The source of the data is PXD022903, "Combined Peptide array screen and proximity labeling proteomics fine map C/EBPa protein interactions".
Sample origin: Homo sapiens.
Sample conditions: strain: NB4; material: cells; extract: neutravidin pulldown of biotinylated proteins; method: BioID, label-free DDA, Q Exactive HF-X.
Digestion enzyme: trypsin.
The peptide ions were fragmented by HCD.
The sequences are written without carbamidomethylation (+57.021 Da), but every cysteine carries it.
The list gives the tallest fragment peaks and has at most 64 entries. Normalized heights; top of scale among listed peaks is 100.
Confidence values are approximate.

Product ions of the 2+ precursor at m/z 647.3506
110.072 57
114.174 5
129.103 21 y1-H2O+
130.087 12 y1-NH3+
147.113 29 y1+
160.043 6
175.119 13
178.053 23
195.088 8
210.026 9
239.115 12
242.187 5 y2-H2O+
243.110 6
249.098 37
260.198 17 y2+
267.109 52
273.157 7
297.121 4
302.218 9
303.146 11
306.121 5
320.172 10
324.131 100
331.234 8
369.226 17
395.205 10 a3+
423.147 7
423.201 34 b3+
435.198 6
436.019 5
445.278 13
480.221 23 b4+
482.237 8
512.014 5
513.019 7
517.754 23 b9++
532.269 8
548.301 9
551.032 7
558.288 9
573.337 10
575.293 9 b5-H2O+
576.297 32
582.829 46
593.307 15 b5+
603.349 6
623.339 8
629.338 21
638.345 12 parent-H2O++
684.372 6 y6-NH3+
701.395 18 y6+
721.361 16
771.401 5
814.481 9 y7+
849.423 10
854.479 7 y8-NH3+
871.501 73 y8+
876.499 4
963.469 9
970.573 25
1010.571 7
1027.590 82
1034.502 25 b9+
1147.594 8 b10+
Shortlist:
* MKYGLTGPWIK - fairly high
Bonds covered: 5 of 10; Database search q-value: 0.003; Source protein: Sideroflexin-4 (SFXN4, Q6P4A7); Neutral mass: 1292.687 Da; Peptide ends: one end was not made by the enzyme